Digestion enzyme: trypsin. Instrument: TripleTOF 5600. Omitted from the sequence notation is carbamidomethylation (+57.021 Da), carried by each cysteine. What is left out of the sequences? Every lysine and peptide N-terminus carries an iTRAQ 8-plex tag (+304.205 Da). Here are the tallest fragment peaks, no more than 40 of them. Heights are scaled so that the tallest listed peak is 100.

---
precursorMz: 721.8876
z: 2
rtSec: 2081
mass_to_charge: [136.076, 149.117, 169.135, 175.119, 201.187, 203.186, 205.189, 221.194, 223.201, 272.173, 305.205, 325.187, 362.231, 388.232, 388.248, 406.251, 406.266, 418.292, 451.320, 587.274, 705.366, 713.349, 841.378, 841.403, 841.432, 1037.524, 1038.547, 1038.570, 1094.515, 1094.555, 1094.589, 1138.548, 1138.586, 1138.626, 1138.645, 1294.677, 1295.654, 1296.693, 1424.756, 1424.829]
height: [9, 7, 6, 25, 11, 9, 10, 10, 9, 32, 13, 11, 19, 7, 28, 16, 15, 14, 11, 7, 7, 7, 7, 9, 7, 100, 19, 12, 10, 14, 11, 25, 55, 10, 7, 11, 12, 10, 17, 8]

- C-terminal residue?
  R (arginine).

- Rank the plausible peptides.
  TPVQMMYLR 0.99

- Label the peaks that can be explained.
  imm. Y 136.08, y1 175.12, internal PVQ 325.19, b1 406.27, y5 713.35, y6 841.40, y8 1037.52, b7-NH3 1138.55

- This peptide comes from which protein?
  Serpin domain-containing protein (SERPINB2, A0ABI7X9L0), residues 269 to 277.